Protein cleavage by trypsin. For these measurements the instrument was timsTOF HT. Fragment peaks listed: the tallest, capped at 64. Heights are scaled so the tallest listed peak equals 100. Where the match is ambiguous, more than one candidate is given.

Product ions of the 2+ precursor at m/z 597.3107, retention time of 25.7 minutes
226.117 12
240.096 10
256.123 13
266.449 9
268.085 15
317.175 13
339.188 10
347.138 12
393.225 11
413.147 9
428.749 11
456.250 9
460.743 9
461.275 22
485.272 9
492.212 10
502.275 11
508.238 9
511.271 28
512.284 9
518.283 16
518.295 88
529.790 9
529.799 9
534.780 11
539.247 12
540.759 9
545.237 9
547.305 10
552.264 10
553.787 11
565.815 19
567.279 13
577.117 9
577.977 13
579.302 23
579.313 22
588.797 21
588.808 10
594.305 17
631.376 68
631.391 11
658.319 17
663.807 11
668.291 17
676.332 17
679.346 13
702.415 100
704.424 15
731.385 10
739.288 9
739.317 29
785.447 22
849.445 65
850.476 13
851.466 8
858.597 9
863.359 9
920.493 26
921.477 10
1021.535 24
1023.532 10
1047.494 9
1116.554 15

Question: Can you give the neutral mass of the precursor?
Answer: With 1.00728 as the proton mass, (m/z − 1.00728) × 2 = 1192.607 Da.

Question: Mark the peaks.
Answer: [(428.749, "y9-CH4SO++"), (460.743, "y9++"), (461.275, "y4"), (492.212, "b5"), (502.275, "y10-H2O++"), (511.271, "y10++"), (518.295, "y5"), (545.237, "b6-H2O"), (588.797, "parent-NH3++"), (631.376, "y6"), (658.319, "b7-H2O"), (676.332, "b7"), (702.415, "y7"), (785.447, "y8-CH4SO"), (849.445, "y8"), (920.493, "y9"), (1021.535, "y10")]

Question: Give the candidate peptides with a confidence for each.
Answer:
1. ATTAM[Oxidation]AIGSNIK	almost certain, 99%

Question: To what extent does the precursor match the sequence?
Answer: The computed m/z is 597.3134; the error is therefore -4.5 ppm.

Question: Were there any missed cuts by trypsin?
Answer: Missed cleavages: none.

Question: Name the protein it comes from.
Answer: Crotonobetainyl-CoA reductase (NEF87_003131, A0ABY6HW85), residues 427 to 438.